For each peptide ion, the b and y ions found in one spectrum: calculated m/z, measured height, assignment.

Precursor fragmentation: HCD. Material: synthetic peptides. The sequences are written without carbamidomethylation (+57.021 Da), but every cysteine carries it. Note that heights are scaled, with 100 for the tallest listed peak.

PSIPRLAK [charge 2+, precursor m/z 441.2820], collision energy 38
584.39 100 (y5)
784.50 93 (y7)
185.09 58 (b2)
147.11 43 (y1)
697.47 24 (y6)
218.15 4 (y2)
487.34 4 (y4)
551.33 4 (b5)

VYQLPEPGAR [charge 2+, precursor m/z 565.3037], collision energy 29
626.33 100 (y6)
391.20 36 (b3)
739.41 26 (y7)
400.23 22 (y4)
867.47 21 (y8)
263.14 13 (b2)
313.67 7 (y6^2)
504.28 4 (b4)
175.12 2 (y1)
529.27 2 (y5)
1030.53 2 (y9)

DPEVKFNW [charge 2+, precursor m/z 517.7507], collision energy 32
205.10 100 (y1)
342.13 23 (b3)
460.24 20 (y7^2)
594.30 19 (y4)
693.37 17 (y5)
213.09 16 (b2)
822.41 15 (y6)
441.20 7 (b4)
319.14 6 (y2)
466.21 4 (y3)
358.68 3 (b6^2)

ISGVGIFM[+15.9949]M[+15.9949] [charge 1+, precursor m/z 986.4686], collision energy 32
460.16 100 (y3)
313.09 97 (y2)
414.23 30 (b5)
166.05 15 (y1)
630.26 13 (y5)
527.32 12 (b6)
786.35 10 (y7)
573.24 6 (y4)
674.39 6 (b7)
729.33 5 (y6)

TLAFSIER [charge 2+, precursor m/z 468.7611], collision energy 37
722.38 100 (y6)
215.14 38 (b2)
651.35 36 (y5)
175.12 28 (y1)
504.28 26 (y4)
286.18 6 (b3)
417.25 5 (y3)
304.16 4 (y2)
835.47 3 (y7)

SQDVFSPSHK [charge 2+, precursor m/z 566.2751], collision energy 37
331.12 100 (b3)
468.26 98 (y4)
216.10 89 (b2)
702.36 73 (y6)
916.45 69 (y8)
555.29 52 (y5)
284.17 45 (y2)
801.43 32 (y7)
371.20 17 (y3)
147.11 12 (y1)
430.19 5 (b4)
351.68 2 (y6^2)

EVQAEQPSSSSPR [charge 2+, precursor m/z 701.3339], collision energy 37
717.35 100 (y7)
845.41 27 (y8)
1045.49 26 (y10)
974.45 23 (y9)
357.18 12 (b3)
272.17 8 (y2)
620.30 7 (y6)
1173.55 7 (y11)
533.27 6 (y5)
446.24 5 (y4)
229.12 4 (b2)
359.20 4 (y3)
956.43 4 (b9)
175.12 3 (y1)
557.26 2 (b5)

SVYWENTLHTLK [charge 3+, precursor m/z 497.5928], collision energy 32
955.52 100 (y8)
187.11 87 (b2)
498.30 65 (y4)
826.48 52 (y7)
571.30 48 (y9^2)
147.11 39 (y1)
361.24 30 (y3)
652.84 30 (y10^2)
611.39 22 (y5)
260.20 17 (y2)
478.26 17 (y8^2)
712.44 17 (y6)
1141.60 17 (y9)
413.74 4 (y7^2)